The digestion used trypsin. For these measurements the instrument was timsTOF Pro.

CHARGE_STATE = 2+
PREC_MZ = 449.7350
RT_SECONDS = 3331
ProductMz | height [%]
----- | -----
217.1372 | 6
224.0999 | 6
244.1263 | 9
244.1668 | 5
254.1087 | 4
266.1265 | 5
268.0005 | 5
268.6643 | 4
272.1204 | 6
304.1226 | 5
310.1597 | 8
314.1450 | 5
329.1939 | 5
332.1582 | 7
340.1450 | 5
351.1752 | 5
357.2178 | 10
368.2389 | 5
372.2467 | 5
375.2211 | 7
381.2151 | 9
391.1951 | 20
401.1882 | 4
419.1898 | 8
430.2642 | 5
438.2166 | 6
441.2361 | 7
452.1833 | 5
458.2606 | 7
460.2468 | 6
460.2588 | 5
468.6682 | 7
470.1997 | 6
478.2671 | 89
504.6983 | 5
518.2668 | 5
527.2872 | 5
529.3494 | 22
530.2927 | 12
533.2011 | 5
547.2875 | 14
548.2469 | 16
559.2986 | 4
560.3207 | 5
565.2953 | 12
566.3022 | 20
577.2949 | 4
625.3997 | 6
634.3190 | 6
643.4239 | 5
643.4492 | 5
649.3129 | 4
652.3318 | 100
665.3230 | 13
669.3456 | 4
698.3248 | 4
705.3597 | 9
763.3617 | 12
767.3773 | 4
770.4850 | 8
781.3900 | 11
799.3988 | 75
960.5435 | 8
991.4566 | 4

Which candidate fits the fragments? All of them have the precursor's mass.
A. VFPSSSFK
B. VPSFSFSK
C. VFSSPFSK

C (VFSSPFSK).

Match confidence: very strong
Identified fragments: 381.2151 -> y3, 391.1951 -> y7-H2O++, 460.2588 -> y4-H2O, 478.2671 -> y4, 518.2668 -> b5, 547.2875 -> y5-H2O, 565.2953 -> y5, 634.3190 -> y6-H2O, 652.3318 -> y6, 665.3230 -> b6, 781.3900 -> y7-H2O, 799.3988 -> y7